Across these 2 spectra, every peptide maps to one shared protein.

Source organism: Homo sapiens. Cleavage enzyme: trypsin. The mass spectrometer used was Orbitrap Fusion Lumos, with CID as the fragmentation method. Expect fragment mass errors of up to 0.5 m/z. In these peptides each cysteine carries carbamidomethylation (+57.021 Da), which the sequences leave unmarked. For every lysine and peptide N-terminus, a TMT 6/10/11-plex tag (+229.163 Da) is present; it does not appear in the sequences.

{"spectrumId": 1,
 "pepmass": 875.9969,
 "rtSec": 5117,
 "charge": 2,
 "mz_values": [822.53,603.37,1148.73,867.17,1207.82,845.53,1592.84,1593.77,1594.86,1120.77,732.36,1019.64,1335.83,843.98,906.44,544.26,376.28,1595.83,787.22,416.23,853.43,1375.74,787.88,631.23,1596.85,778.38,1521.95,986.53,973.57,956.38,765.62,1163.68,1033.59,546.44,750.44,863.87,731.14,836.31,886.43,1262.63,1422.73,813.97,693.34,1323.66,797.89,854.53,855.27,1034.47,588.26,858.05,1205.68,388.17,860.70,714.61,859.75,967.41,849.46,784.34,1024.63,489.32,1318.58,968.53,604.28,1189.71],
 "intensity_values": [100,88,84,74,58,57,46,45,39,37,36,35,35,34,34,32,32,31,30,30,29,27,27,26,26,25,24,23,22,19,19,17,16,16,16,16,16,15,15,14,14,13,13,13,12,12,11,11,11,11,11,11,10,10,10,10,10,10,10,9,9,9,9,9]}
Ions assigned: 376.28 y1 +K, 489.32 y2 +L, 546.44 y3 +G, 732.36 y5 +EG, 845.53 y6 +L, 973.57 y7 +Q, 1120.77 y8 +F, 1207.82 y9 +S, 1335.83 y10 +Q, 416.23 b1 +W, 544.26 b2 +Q, 631.23 b3 +S, 778.38 b4 +F, 906.44 b5 +Q, 1019.64 b6 +L, 1148.73 b7 +E, 1205.68 b8 +G, 1262.63 b9 +G, 1375.74 b10 +L, 1189.71 y9-H2O, 388.17 a1, 750.44 a4, 603.37 y4 or a3, 867.17 prec-H2O^2
What it could be:
- WQSFQLEGGLK, probability 99%

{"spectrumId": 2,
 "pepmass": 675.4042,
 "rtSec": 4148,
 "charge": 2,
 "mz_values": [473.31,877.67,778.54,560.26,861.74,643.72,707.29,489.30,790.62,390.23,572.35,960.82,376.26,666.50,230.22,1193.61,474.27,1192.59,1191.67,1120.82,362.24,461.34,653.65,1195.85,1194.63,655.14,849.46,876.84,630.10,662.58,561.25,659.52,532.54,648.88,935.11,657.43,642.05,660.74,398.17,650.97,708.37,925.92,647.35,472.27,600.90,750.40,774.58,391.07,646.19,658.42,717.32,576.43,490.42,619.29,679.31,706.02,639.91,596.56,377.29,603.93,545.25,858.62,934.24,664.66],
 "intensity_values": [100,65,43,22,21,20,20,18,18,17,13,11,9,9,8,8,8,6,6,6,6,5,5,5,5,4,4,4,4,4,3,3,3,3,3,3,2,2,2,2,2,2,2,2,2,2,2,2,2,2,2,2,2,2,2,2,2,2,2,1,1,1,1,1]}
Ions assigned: 376.26 y1 +K, 473.31 y2 +P, 572.35 y3 +V, 643.72 y4 +A, 790.62 y5 +F, 861.74 y6 +A, 960.82 y7 +V, 390.23 b1 +C, 489.30 b2 +V, 560.26 b3 +A, 707.29 b4 +F, 778.54 b5 +A, 877.67 b6 +V, 362.24 a1, 461.34 a2, 849.46 a6, 666.50 prec-H2O^2, 377.29 y1+i, 391.07 b1+i, 474.27 y2+i, 490.42 b2+i, 561.25 b3+i, 708.37 b4+i
What it could be:
- CVAFAVPK, probability 99%

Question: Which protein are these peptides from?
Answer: Alpha-2-macroglobulin (A2M, P01023).

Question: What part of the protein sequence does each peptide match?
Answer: CVAFAVPK (86-93), WQSFQLEGGLK (178-188).

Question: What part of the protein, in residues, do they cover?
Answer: Coverage: 19 of 1474 residues, 1%.